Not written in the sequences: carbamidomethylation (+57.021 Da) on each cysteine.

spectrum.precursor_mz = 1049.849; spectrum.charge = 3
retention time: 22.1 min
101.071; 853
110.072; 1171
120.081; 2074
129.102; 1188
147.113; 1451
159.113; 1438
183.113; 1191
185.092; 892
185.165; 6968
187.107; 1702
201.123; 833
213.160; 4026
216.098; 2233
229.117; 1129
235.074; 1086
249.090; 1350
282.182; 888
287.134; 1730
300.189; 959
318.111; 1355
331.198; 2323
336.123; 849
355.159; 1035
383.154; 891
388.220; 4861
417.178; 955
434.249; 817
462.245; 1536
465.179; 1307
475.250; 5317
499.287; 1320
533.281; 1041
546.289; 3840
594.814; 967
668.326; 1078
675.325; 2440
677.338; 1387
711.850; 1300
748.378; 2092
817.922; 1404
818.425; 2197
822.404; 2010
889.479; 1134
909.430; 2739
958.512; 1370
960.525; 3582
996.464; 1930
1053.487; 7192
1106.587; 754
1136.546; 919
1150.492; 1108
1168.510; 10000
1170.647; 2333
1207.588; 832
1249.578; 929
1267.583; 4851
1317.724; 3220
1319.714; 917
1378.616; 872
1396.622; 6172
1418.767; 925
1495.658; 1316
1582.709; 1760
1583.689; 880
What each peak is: y12 = 1168.510, y11 = 1053.487, a2 = 185.165, y14 = 1396.622, y5 = 475.250, y4 = 388.220, y13 = 1267.583, b2 = 213.160, y6 = 546.289, b10 = 960.525, b13 = 1317.724, y9 = 909.430, y7 = 675.325, b12 = 1170.647, y3 = 331.198, SQ internal = 216.098, b16-NH3(2+) = 818.425, imm(F) = 120.081, y8 = 822.404, y10 = 996.464, y16 = 1582.709, SQA internal = 287.134, VS internal = 187.107, y1 = 147.113, VS-CO internal = 159.113, b16-H2O(2+) = 817.922, TM(+15.99)S-H2O internal = 318.111, TM(+15.99) internal = 249.090, b5 = 499.287, y1-H2O = 129.102, imm(H) = 110.072, b9 = 889.479, VE internal = 229.117, y12-H2O = 1150.492, M(+15.99)S internal = 235.074, b3 = 300.189, y13-H2O = 1249.578, b14 = 1418.767, PS internal = 185.092, b3-H2O = 282.182, y14-H2O = 1378.616, imm(Q) = 101.071, TM(+15.99)S internal = 336.123, VE-CO internal = 201.123
Rank 1: LVSQAGPVHAPIFTM(+15.99)SVEVDGSSFEASGPSK, probability 0.99
Calculated mass: 3146.5230 Da
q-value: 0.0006
Source protein: Interleukin enhancer-binding factor 3 (PAL_GLEAN10002415, L5L332)
Protein positions: 417-447
Organism: Pteropus alecto

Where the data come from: Species: Pteropus alecto. The study asks whether bat cells use antiviral RNA interference and how Dicer and pattern-recognition receptors such as RIG-I engage viral double-stranded RNA. Bat kidney cells (PaKi) were infected with Sindbis virus, and dsRNA-bound proteins were pulled down with the J2 anti-dsRNA antibody or control IgG, in triplicate, for proteomic comparison. Peptides were generated by digestion with trypsin. MS instrument: Q Exactive HF | fragmentation: HCD.